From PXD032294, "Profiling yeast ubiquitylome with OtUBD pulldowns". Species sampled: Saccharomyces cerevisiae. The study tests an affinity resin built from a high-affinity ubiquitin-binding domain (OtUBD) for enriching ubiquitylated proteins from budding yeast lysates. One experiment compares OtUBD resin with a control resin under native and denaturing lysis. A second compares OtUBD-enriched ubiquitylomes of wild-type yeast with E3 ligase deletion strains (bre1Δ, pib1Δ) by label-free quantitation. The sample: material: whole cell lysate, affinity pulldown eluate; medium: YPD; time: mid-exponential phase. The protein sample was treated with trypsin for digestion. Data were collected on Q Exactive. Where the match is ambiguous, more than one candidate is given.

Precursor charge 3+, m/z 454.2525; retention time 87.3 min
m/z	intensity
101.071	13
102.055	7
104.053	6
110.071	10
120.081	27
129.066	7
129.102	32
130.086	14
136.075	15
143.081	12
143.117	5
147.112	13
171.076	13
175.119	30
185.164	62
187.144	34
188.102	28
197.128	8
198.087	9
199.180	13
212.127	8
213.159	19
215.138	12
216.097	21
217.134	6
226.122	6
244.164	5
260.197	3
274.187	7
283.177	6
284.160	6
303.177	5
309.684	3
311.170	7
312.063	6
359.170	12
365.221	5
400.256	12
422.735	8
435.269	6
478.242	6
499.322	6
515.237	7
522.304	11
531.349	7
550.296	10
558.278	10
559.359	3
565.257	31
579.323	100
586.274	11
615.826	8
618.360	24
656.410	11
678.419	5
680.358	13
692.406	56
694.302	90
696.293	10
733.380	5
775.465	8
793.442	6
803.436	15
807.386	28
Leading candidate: NRPM(ox)APFGTIIK, probability 90%
Formula: C61H101N17O16S
Calculated mass: 1359.7333 Da
Mass error: +1.7 ppm
Species: Saccharomyces cerevisiae
Neutral mass: 1359.736 Da
Stretches of unproven order: N1-M4, G8-T9
Annotation:
101.071	13	n/a
102.055	7	n/a
104.053	6	M immonium
110.071	10	n/a
120.081	27	F immonium
129.066	7	n/a
129.102	32	y1-H2O
130.086	14	y1-NH3
136.075	15	n/a
143.081	12	n/a
143.117	5	n/a
147.112	13	y1
171.076	13	n/a
175.119	30	n/a
185.164	62	n/a
187.144	34	y3 2+
188.102	28	n/a
197.128	8	n/a
198.087	9	n/a
199.180	13	n/a
212.127	8	n/a
213.159	19	n/a
215.138	12	n/a
216.097	21	n/a
217.134	6	n/a
226.122	6	n/a
244.164	5	n/a
260.197	3	y2
274.187	7	n/a
283.177	6	n/a
284.160	6	n/a
303.177	5	n/a
309.684	3	n/a
311.170	7	n/a
312.063	6	n/a
359.170	12	n/a
365.221	5	n/a
400.256	12	n/a
422.735	8	n/a
435.269	6	n/a
478.242	6	n/a
499.322	6	n/a
515.237	7	b4
522.304	11	n/a
531.349	7	y5
550.296	10	n/a
558.278	10	a5
559.359	3	n/a
565.257	31	n/a
579.323	100	n/a
586.274	11	b5
615.826	8	n/a
618.360	24	n/a
656.410	11	n/a
678.419	5	y6
680.358	13	n/a
692.406	56	n/a
694.302	90	n/a
696.293	10	n/a
733.380	5	n/a
775.465	8	y7
793.442	6	n/a
803.436	15	n/a
807.386	28	n/a